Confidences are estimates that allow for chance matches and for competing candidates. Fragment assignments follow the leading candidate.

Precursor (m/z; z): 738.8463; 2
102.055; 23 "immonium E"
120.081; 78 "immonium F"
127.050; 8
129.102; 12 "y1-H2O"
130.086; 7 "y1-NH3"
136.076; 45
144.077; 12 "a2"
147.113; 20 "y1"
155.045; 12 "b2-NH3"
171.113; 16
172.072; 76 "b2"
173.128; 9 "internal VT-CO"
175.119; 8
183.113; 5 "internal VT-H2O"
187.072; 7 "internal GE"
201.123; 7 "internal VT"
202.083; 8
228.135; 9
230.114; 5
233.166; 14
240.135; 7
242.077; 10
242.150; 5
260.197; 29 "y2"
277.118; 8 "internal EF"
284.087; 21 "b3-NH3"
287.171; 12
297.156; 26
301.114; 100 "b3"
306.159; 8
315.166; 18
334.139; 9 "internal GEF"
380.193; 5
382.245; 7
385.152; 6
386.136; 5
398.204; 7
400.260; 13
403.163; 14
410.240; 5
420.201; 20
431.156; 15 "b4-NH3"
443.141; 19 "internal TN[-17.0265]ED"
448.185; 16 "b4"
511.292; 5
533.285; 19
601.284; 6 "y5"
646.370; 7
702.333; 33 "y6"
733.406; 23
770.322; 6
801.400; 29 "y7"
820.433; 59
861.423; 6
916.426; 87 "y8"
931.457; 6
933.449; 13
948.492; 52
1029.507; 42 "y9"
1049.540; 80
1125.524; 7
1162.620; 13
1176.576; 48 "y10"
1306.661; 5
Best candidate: NGEFIDVTN[-17.0265]EDLK
ID confidence: more likely than not

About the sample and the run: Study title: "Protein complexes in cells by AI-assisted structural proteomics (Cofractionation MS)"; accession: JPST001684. Derived from Bacillus subtilis subsp. subtilis str. 168. Conditions of this sample: strain: 168. Proteolysis: trypsin. Spectra were acquired on Q Exactive.